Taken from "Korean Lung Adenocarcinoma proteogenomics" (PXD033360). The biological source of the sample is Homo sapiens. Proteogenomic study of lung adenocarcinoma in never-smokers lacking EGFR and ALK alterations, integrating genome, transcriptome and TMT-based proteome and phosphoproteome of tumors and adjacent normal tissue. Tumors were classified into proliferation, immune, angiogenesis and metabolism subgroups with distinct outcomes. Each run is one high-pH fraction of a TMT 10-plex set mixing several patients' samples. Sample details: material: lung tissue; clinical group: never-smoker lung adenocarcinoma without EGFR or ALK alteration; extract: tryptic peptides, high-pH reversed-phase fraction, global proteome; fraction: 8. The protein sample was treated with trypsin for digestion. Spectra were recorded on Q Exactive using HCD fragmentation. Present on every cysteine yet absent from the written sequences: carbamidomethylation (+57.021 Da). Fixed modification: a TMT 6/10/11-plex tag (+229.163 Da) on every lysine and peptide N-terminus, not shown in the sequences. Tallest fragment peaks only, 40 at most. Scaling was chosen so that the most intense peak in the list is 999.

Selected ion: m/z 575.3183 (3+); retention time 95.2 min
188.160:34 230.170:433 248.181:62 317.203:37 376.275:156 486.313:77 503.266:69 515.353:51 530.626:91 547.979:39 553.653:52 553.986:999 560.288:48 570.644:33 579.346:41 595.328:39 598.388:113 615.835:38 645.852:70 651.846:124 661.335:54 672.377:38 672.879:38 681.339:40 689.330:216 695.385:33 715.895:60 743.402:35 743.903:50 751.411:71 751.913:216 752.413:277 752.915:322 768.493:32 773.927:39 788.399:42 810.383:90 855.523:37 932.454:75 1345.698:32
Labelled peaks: 376.275 (y1 +K) | 317.203 (b1 +S) | 503.266 (b3 +GE) | 560.288 (b4 +G) | 689.330 (b5 +E) | 788.399 (b6 +V) | 932.454 (b8 +SG) | 515.353 (y2-NH3) | 661.335 (a5) | 553.986 (parent-CH4SO 3+) | 230.170 (cleaved tag)
Call: SGEGEVSGLM[Oxidation]RK, 0.99
PTMs: oxidation on M10 | Formula: C66[13C]8H128N18[15N]2O24S | Precursor error: -0.5 ppm | Backbone bonds with an ion: 7 of 11 | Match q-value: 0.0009 | From protein: Transcription intermediary factor 1-beta (TRIM28, Q13263) | Taxon: Homo sapiens | Order taken from the database: G2-E3, S7-G8, L9-R11